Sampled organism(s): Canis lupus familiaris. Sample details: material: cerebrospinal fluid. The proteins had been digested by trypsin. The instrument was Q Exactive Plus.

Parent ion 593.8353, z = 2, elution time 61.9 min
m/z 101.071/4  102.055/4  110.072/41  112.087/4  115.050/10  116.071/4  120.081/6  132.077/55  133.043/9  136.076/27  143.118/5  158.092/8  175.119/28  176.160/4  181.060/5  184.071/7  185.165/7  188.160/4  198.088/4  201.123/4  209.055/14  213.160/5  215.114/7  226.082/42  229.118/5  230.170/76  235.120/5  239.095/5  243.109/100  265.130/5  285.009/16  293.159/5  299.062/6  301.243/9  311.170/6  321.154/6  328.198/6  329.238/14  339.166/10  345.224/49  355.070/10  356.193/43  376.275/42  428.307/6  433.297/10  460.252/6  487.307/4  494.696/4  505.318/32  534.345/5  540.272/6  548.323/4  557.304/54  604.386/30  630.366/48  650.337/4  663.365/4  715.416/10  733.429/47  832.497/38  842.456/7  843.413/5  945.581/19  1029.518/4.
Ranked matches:
* [+229.1629]-VVSDPN[+0.9840]GIR - confident
Formula: C48[13C]4H88N13[15N]O17
Mass error: +0.3 ppm
Share of listed intensity explained: 29%
Backbone bonds with an ion: 6 of 8
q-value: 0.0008
Peak labels:
* 112.087 = imm R-NH3
* 158.092 = y1-NH3
* 175.119 = y1
* 230.170 = cleaved tag
* 301.243 = a1
* 328.198 = y3-NH3
* 329.238 = b1
* 345.224 = y3
* 428.307 = b2
* 460.252 = y4
* 540.272 = y5-NH3
* 557.304 = y5
* 630.366 = b4